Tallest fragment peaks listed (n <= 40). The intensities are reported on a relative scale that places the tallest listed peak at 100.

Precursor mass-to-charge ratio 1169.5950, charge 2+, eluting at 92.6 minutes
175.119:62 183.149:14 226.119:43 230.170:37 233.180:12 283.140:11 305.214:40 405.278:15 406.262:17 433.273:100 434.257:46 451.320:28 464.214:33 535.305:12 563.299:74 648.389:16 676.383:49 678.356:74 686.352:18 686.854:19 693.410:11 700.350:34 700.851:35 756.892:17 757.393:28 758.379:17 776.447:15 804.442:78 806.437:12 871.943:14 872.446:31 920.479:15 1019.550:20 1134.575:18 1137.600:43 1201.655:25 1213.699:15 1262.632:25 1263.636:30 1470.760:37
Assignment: (+304.21)-EEIQPGDM(+15.99)VIIDQFIDR (probable)
Modified residues: a TMTpro tag on the N-terminus and oxidation on M8
Formula: C96[13C]7H165N23[15N]2O34S
Backbone bonds with an ion: 7 of 16
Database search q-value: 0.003
Source protein: S-methyl-5'-thioadenosine phosphorylase (Mtap, A0A0G2K583)
Protein's organism: Rattus norvegicus
Precursor neutral mass: 2337.175 Da
Order taken from the database: P5-V9, I10-D12, Q13-D16
Peak identities:
y1 +R 175.119
y5 678.356
y8 +IID 1019.550
b1 +(+304.21)-E 434.257
b2 +E 563.299
b3 +I 676.383
b4 +Q 804.442
y10-CH4SO 1201.655
y13-CH4SO 1470.760
a1 406.262
a2 535.305
a3 648.389
a4 776.447
prec-CH4SO++ 1137.600
QPG internal 283.140
intact tag 305.214

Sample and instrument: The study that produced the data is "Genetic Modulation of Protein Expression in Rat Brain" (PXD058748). Organism: Rattus norvegicus. Experimental condition: material: whole brain. The protein sample was treated with trypsin for digestion. Spectra were acquired by HCD fragmentation; the instrument was Orbitrap Fusion.